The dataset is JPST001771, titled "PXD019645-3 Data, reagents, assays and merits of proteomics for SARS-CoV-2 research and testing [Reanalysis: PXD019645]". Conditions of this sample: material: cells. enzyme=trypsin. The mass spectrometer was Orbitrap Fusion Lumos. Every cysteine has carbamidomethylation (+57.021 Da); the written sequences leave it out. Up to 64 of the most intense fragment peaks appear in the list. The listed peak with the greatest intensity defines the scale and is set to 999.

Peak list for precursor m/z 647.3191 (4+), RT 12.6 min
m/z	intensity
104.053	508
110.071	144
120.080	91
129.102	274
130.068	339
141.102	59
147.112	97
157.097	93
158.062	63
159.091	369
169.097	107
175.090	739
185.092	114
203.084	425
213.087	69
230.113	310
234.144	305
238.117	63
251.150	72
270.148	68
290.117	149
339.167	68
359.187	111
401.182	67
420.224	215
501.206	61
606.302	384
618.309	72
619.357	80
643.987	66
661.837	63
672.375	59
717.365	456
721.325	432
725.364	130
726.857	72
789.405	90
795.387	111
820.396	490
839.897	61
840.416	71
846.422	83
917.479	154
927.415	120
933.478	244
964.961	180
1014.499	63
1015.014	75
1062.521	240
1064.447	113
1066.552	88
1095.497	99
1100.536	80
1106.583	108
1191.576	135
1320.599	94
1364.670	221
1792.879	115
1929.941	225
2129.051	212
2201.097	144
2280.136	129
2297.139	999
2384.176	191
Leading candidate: MASPATVHLTEKEEEIVDWWSK, 99%
Calculated monoisotopic mass: 2585.2472 Da
Cleavages seen: 18 of 21
Neutral mass: 2585.247 Da
Order taken from the database: M1-A2, T10-K12
Fragment annotation: 2297.14 y19, 175.09 a2, 104.05 imm(M), 820.40 y6, 721.33 y5, 203.08 b2, 606.30 y4, 159.09 imm(W), 234.14 y2, 129.10 y1-18, 933.48 y7, 1062.52 y8, 420.22 y3, 2129.05 y17, 2384.18 y20, 964.96 y15^2+, 290.12 b3, 110.07 imm(H), 1191.58 y9, 2280.14 y19-17, 185.09 internal SP, 795.39 b8, 169.10 internal PA, 147.11 y1, 1320.60 y10, 157.10 internal SP-28, 1100.54 y18^2+, 619.36 internal PATVHL, 251.15 internal HL, 401.18 internal VDW, 1014.50 y16^2+, 839.90 y13^2+, 141.10 internal PA-28